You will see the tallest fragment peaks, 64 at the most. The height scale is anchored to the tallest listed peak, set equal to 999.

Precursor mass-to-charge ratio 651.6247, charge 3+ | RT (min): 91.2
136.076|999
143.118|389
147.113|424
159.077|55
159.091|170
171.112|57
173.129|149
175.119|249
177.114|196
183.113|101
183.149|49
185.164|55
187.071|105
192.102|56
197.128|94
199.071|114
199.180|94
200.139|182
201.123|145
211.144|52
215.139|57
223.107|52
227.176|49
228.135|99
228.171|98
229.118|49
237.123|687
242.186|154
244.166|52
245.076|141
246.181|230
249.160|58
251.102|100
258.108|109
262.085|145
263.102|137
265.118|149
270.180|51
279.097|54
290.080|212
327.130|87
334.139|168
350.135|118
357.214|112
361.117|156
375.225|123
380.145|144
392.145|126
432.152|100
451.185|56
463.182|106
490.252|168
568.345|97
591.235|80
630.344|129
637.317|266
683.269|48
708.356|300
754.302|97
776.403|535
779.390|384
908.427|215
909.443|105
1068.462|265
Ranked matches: {"TYDAASYIC[+57.0215]EAAFDEVK": "almost certain, 99%"}
Molecular formula: C86H125N19O31S | Calculated mass: 1951.8510 Da | Precursor error: +0.7 ppm | Backbone bonds with an ion: 12 of 16 | Species: Homo sapiens | Neutral mass: 1951.852 Da | Stretches of unproven order: T1-Y2, A5-I8
Annotated peaks: Imm-Y at 136.076; y1+ at 147.113; internal AS at 159.077; internal DA at 187.071; internal EV-CO at 201.123; internal SY-CO at 223.107; y2-H2O+ at 228.171; internal EV at 229.118; a2+ at 237.123; internal DE at 245.076; y2+ at 246.181; internal SY at 251.102; internal DAA at 258.108; internal C[+57.0215]E-CO at 262.085; internal FD at 263.102; b2+ at 265.118; internal YD at 279.097; internal C[+57.0215]E at 290.080; internal AFD at 334.139; internal YDA at 350.135; y3-H2O+ at 357.214; internal C[+57.0215]EA at 361.117; y3+ at 375.225; b3+ at 380.145; internal FDE at 392.145; internal C[+57.0215]EAA at 432.152; b4+ at 451.185; internal AFDE at 463.182; y4+ at 490.252; b6-H2O+ at 591.235; y5+ at 637.317; y6+ at 708.356; b7-H2O+ at 754.302; y7+ at 779.390; y8+ at 908.427; y9+ at 1068.462

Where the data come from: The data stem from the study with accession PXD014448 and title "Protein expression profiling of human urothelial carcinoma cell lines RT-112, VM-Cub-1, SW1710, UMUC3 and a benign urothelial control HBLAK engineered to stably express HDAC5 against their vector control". Species: Homo sapiens. The study examines how stable lentiviral overexpression of HDAC5 changes the proteome of four urothelial carcinoma cell lines (RT112, VM-Cub-1, SW1710, UM-UC-3), each compared with its vector-only control. A benign immortalized urothelial cell line (HBLAK) with vector only was included as a non-cancerous reference. Sample details: strain: SW1710; material: cultured cells; genotype: empty vector control; health: urothelial carcinoma; medium: DMEM GlutaMAX with 10% fetal calf serum. enzyme=trypsin. Instrument used: Q Exactive. Fragmentation used: HCD.